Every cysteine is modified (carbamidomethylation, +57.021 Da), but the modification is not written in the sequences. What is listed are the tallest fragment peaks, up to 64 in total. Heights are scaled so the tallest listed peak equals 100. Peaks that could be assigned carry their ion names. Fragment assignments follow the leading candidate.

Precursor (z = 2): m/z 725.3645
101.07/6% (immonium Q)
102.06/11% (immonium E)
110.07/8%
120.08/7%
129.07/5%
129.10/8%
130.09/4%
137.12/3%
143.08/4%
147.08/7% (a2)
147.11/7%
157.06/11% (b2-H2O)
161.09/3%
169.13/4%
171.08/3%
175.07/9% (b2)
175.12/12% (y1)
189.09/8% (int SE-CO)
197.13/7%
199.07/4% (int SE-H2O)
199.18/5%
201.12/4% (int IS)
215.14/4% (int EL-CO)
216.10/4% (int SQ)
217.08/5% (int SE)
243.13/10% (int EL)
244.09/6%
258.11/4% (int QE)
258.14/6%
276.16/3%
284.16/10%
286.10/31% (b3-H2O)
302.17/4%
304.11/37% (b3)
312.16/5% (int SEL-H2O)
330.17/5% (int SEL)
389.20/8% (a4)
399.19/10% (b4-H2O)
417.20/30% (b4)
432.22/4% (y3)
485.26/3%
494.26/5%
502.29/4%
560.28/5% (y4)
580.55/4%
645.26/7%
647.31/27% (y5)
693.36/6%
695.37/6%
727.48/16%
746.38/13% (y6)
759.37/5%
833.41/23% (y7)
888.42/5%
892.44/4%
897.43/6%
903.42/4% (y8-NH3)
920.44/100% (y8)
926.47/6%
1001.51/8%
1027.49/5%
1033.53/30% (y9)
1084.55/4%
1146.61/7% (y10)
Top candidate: SSELISSVSQQER [99%]
Elemental formula: C58H100N18O25
Calculated monoisotopic mass: 1448.7107 Da
Bonds covered: 10 of 12
Source protein: Zinc finger protein 638 (ZNF638, Q14966)
Residues: 338-350
Organism: Homo sapiens
Measured neutral mass: 1448.714 Da

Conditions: The sample comes from Homo sapiens. Sample details: strain: SH-SY5Y; material: cells; genotype: tetracycline-inducible TrkA expression, induced; treatment: NGF, unstimulated control (SILAC mix); method: Q Exactive, triple SILAC labelling; extract: whole proteome, fractionated; silac time points: 0, 24, 48 h; fraction: F1. MS/MS fragmentation: HCD.